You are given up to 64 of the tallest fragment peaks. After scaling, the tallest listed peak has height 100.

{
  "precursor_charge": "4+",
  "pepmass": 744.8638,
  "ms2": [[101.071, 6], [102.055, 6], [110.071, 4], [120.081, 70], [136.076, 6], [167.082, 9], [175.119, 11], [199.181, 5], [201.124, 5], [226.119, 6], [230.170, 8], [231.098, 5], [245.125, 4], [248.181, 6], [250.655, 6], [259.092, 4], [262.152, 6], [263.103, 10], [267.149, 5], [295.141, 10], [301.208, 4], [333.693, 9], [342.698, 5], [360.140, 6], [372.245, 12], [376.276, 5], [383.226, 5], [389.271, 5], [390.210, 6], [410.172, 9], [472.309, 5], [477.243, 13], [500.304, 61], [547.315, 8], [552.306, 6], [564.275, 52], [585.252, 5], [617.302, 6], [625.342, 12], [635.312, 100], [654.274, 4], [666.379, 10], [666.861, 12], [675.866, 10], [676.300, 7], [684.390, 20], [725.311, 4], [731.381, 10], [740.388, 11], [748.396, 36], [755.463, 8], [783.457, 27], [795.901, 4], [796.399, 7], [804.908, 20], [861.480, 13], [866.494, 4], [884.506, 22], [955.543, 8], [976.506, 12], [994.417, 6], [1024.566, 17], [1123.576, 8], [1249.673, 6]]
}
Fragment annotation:
175.119: y1 +R
262.152: y2 +S
390.210: y3 +Q
477.243: y4 +S
564.275: y5 +S
635.312: y6 +A
748.396: y7 +I
861.480: y8 +L
976.506: y9 +D
1123.576: y10 +F
301.208: b1 +(tmt)-A
372.245: b2 +A
500.304: b3 +Q
684.390: b5 +PS
783.457: b6 +V
884.506: b7 +T
955.543: b8 +A
245.125: y2-NH3
617.302: y6-H2O
666.379: b5-H2O
866.494: b7-H2O
1024.566: b9-H3PO4
1249.673: b11-H3PO4
472.309: a3
755.463: a6
201.124: int(VT)
226.119: int(QP)
231.098: int(TE)
259.092: int(EE)
263.103: int(FD)
360.140: int(TEE)
410.172: int(FFD)
585.252: int(PQTEE)
101.071: Q immonium
102.055: E immonium
120.081: F immonium
230.170: intact tag
Candidates, best first:
1) (tmt)-AAQPSVTAS(ph)PQTEEFFDLIASSQSR 99%
Theoretical neutral mass: 2975.4117 Da | Error: +4.8 ppm | Intensity explained: 75% | Backbone bonds with an ion: 17 of 24 | Species: Rattus norvegicus | Residues the ladder does not order: P4-S5, S9-F15

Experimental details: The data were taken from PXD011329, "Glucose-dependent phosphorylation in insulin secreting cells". The sample analysed here came from Rattus norvegicus. Sample details: strain: INS-1E; material: cell lysate; medium: Krebs-Ringer bicarbonate HEPES buffer; extract: TiO2 phosphopeptide-enriched; multiplexed conditions: high glucose 16.7 mM and low glucose 2.5 mM at 5, 30 and 60 min. Digest: trypsin. Tandem mass spectra were obtained on LTQ Orbitrap Elite.